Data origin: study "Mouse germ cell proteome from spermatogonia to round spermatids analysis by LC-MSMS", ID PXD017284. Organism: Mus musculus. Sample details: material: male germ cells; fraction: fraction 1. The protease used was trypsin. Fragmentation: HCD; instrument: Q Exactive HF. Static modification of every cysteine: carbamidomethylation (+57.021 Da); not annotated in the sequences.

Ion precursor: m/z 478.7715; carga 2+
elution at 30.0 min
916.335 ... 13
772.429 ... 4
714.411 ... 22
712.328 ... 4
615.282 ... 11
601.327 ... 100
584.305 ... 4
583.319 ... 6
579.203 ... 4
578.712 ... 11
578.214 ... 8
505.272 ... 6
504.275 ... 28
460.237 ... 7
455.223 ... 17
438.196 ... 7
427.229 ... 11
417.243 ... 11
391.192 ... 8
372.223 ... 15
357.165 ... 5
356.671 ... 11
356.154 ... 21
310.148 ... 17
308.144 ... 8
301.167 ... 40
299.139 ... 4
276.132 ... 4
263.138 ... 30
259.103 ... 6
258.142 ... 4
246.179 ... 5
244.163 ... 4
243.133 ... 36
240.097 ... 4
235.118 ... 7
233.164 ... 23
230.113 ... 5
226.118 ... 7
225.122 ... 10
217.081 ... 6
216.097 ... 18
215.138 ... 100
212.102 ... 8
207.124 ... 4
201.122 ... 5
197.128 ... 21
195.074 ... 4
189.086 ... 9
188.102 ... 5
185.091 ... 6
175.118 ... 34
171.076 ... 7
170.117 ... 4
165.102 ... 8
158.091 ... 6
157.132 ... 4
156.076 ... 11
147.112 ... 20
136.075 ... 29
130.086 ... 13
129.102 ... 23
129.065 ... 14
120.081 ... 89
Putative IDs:
  EILPSGNVK (confidence 0.99)
Modifications: none; Formula: C42H73N11O14; Precursor error: -5.6 ppm; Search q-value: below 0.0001; Source protein: Tudor domain-containing protein 1 (Tdrd1, Q99MV1); Location: 780-788; Species: Mus musculus; Order not fixed by the main ion series: E1-I2, G6-N7
Assignments:
- y_1, 147.112
- y_2, 246.179
- y_4, 417.243
- y_5, 504.275
- y_6, 601.327
- y_6++, 301.167
- y_7, 714.411
- b_2, 243.133
- y_1-H2O, 129.102
- y_1-NH3, 130.086
- y_6-H2O, 583.319
- y_6-NH3, 584.305
- b_2-H2O, 225.122
- a_2, 215.138
- internal-SGN, 259.103
- internal-PSGN, 356.154
- internal-PSGNV, 455.223